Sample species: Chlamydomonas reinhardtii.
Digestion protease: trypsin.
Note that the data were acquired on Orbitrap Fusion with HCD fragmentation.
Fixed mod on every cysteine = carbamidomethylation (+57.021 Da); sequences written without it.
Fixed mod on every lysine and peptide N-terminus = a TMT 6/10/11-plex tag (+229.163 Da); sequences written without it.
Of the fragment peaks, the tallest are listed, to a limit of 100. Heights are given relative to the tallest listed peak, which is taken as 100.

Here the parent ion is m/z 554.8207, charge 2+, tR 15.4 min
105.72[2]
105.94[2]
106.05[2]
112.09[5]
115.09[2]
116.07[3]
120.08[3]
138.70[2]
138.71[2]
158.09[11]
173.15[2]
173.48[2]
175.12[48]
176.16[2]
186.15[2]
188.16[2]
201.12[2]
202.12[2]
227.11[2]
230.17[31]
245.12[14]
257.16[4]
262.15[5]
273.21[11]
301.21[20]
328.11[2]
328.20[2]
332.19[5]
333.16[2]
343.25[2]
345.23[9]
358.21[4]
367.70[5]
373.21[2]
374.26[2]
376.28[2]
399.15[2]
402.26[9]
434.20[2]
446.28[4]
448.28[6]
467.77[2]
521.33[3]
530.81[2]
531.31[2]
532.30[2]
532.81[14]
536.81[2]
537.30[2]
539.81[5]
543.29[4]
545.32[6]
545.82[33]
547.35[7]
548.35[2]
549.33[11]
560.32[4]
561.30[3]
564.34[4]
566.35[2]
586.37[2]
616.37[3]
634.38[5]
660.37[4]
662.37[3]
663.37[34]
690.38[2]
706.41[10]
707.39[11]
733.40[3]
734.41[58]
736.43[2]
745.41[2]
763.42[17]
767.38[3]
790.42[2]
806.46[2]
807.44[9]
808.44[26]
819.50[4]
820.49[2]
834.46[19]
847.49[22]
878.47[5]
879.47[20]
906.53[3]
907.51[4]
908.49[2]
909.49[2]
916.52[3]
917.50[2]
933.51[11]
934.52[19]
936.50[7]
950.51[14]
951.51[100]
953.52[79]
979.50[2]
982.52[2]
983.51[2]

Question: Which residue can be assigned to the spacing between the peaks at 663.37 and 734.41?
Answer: The distance between the peaks is 71.04, which fits the residue mass of alanine (A), 71.04.

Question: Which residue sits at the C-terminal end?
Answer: Arginine (R)

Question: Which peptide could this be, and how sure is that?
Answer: ATFNALSR (0.99)

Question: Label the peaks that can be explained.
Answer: 734.41 -> b5, 175.12 -> y1, 663.37 -> b4, 545.82 -> precursor-H2O++, 230.17 -> tag ion, 808.44 -> y7, 847.49 -> b6, 301.21 -> b1, 934.52 -> b7, 245.12 -> y2-NH3, 707.39 -> y6, 158.09 -> y1-NH3, 549.33 -> b3, 273.21 -> a1, 706.41 -> a5, 402.26 -> b2, 112.09 -> imm. R-NH3, 262.15 -> y2, 543.29 -> y5-NH3, 358.21 -> y3-NH3, 560.32 -> y5, 446.28 -> y4, 906.53 -> a7, 120.08 -> imm. F, 521.33 -> a3, 531.31 -> b3-H2O, 434.20 -> internal TFNA, 790.42 -> y7-H2O, 333.16 -> internal FNA, 917.50 -> b7-NH3, 374.26 -> a2, 201.12 -> internal LS